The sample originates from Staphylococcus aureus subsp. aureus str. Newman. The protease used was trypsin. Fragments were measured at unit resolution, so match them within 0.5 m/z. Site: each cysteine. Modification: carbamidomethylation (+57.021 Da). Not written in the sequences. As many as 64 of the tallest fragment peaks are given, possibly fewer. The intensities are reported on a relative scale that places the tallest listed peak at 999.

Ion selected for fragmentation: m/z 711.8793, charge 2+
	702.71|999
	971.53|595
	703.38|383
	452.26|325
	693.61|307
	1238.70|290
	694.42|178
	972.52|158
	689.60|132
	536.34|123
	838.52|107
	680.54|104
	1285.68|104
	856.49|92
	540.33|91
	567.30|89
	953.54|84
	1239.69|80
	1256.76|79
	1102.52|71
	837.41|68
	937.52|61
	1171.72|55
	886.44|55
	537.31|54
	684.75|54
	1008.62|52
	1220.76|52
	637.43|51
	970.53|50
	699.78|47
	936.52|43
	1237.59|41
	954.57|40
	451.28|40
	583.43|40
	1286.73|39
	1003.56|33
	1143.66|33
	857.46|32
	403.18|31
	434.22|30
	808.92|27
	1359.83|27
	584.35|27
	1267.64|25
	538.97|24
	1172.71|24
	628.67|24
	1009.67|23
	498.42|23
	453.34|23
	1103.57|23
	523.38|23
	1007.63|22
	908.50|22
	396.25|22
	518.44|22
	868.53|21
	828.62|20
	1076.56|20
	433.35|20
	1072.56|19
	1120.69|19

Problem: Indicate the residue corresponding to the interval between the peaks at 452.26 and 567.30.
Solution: gap=115.04; residue=aspartate (D); residue mass=115.03

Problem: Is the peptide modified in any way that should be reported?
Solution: Yes, specifically a heavy SILAC label on R1, a heavy SILAC label on K10 and a heavy SILAC label on R11.

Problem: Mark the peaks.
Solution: 452.26 y3, 567.30 y4, 1072.56 y8, 1143.66 y9, 1256.76 y10, 498.42 b4, 856.49 b7, 971.53 b8, 1102.52 b9, 1238.70 b10, 434.22 y3-H2O, 908.50 y7-NH3, 838.52 b7-H2O, 953.54 b8-H2O, 1220.76 b10-H2O, 702.71 p-H2O^2, 453.34 y3+i, 857.46 b7+i, 972.52 b8+i, 1103.57 b9+i

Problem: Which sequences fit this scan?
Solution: R[+10.0083]LAFQTEDMK[+8.0142]R[+10.0083] [firm]

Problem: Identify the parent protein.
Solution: Uncharacterized protein (NWMN_1102, A0A0H3KFX5), residues 113 to 123.